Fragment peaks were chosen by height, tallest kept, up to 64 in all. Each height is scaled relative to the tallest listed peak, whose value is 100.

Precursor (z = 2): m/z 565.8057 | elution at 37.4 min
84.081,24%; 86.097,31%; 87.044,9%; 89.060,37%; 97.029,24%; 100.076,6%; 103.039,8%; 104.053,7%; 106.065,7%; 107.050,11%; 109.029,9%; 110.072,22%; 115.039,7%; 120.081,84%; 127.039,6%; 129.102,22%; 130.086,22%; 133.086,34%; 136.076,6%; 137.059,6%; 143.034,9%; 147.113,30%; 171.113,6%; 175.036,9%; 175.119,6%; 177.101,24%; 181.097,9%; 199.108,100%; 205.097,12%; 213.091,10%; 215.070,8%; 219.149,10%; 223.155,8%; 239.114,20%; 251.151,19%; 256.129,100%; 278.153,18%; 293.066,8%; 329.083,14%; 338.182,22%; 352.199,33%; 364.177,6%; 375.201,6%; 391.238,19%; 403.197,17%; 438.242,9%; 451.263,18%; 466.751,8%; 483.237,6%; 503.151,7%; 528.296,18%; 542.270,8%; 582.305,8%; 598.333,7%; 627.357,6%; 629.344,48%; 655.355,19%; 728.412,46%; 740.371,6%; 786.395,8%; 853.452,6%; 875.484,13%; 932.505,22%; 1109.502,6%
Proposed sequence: [Formyl]-VAGFVTHLMK
Reliability: good
Lower-ranked matches: none found
PTMs: formylation on the N-terminus
Elemental formula: C52H83N13O13S
Mass error: +1.3 ppm
Matched intensity: 73%
Bond coverage: 8 of 9
Protein: 40S ribosomal protein S17, putative (PF3D7_1242700, Q8I502)
Protein positions: 50-59
Protein's organism: Plasmodium falciparum
Measured neutral mass: 1129.597 Da
Explained peaks:
84.081,imm(K-NH3)
86.097,imm(L/I)
100.076,a1
104.053,imm(M)
110.072,imm(H)
120.081,imm(F)
129.102,y1-H2O
130.086,y1-NH3
147.113,y1
171.113,a2
177.101,int GF-CO
181.097,b2-H2O
199.108,b2
205.097,int GF
223.155,int HL-CO
239.114,int TH
251.151,int HL
256.129,b3
278.153,y2
338.182,int VTH
352.199,int THL
375.201,a4
391.238,y3
403.197,b4
438.242,y7^2
451.263,int VTHL
466.751,y8^2
483.237,int THLM
528.296,y4
629.344,y5
728.412,y6
740.371,b7
853.452,b8
875.484,y7
932.505,y8

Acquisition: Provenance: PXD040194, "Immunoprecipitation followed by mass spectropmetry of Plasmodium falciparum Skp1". Source organism: Plasmodium falciparum 3D7. The enzyme used for digestion was trypsin. Mass spectrometer Q Exactive HF, fragmentation HCD.